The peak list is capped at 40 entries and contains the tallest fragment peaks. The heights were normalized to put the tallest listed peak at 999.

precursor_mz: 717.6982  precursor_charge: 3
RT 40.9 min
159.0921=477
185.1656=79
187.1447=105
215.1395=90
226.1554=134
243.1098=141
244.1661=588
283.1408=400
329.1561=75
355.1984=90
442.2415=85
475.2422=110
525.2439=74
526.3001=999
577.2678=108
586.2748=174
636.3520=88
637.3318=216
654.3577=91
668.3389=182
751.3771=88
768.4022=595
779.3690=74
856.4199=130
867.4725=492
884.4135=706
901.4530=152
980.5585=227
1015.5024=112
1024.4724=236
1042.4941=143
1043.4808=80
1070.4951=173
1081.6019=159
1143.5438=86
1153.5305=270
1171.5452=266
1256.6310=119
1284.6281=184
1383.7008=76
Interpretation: GDRLPESEWTLVNQPGQPK, near certain, 99%
Chemical formula: C94H147N27O31 | Calculated mass: 2150.0756 Da | Error: -1.3 ppm | Backbone bonds with an ion: 11 of 18 | From protein: KAP NTPase domain-containing protein (FUG_LOCUS511582, A0A2H3FCZ3) | Location: 132-150 | Species: Gibberella zeae | Observed mass: 2150.073 Da
Annotation: [(526.3001, "y5"), (884.4135, "b8"), (768.4022, "y7"), (244.1661, "y2"), (867.4725, "y8"), (159.0921, "imm(W)"), (283.1408, "int(QPG)"), (1153.5305, "b10-18"), (1171.5452, "b10"), (980.5585, "y9"), (637.3318, "y6-17"), (1284.6281, "b11"), (668.3389, "b6"), (586.2748, "b10^2"), (1070.4951, "b9"), (1081.6019, "y10"), (1042.4941, "a9"), (243.1098, "int(NQ)"), (226.1554, "y2-18"), (856.4199, "a8"), (1256.6310, "a11"), (577.2678, "b10-18^2"), (187.1447, "int(TL-28)"), (654.3577, "y6"), (355.1984, "y3-17"), (215.1395, "int(TL)"), (751.3771, "y7-17"), (1143.5438, "a10"), (442.2415, "b4"), (1383.7008, "b12"), (329.1561, "b3")]

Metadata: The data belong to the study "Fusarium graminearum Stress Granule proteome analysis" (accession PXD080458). Species of origin: Fusarium graminearum. Sample conditions: extract: stress granule-enriched fraction. Proteolysis was carried out with trypsin. Source instrument: Q Exactive.